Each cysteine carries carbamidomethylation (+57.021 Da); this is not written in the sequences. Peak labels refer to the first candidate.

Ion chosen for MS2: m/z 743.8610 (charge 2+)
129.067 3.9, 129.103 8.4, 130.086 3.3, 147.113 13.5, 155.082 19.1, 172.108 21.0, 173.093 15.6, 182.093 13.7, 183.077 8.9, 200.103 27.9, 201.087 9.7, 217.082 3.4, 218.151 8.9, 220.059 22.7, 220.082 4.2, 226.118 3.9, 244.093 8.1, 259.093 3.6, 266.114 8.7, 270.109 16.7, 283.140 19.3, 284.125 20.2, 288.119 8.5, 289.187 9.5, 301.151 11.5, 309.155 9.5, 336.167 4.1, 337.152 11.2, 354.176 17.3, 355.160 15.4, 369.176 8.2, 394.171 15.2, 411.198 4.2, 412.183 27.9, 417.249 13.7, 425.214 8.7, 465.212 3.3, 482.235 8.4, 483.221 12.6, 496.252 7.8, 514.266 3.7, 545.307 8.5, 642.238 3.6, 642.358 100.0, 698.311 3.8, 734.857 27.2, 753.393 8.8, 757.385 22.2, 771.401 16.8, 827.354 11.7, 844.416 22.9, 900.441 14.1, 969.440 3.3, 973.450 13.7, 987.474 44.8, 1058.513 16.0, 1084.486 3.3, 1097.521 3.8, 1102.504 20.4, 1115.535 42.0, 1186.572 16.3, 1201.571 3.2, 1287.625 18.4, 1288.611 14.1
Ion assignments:
ion	m/z
y(1)	147.113
y(2)	218.151
y(3)	289.187
y(5)	417.249
y(7)	545.307
y(8)	642.358
y(9)	771.401
y(10)	900.441
y(11)	987.474
y(12)	1058.513
y(13)	1115.535
y(14)	1186.572
y(15)	1287.625
b(2)	200.103
b(3)	301.151
y(1)-H2O	129.103
y(1)-NH3	130.086
y(9)-H2O	753.393
y(13)-H2O	1097.521
b(2)-H2O	182.093
b(2)-NH3	183.077
b(3)-H2O	283.140
b(3)-NH3	284.125
b(4)-H2O	354.176
b(4)-NH3	355.160
b(5)-H2O	411.198
b(5)-NH3	412.183
b(6)-H2O	482.235
b(6)-NH3	483.221
b(8)-H2O	698.311
b(9)-H2O	827.354
a(2)	172.108
precursor-H2O 2+	734.857
int. AG	129.067
int. PG	155.082
int. AT	173.093
int. SE	217.082
int. PGA	226.118
int. EE	259.093
int. ASE-H2O	270.109
int. ASE	288.119
int. PGAGAA	425.214
Suggested sequence: QATAGASEEPGAGAAAK
Posterior probability: 0.99
Formula: C60H99N19O25 | Precursor mass error: +1.0 ppm | Neutral mass: 1485.707 Da | Order not shown by the fragments: Q1-A2, G11-A12, G13-A14

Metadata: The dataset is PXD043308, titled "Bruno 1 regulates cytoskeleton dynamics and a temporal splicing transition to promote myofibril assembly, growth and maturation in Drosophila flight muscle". Sample from Drosophila melanogaster. The digesting enzyme was trypsin. Instrument used: Q Exactive HF. Fragmentation used: HCD.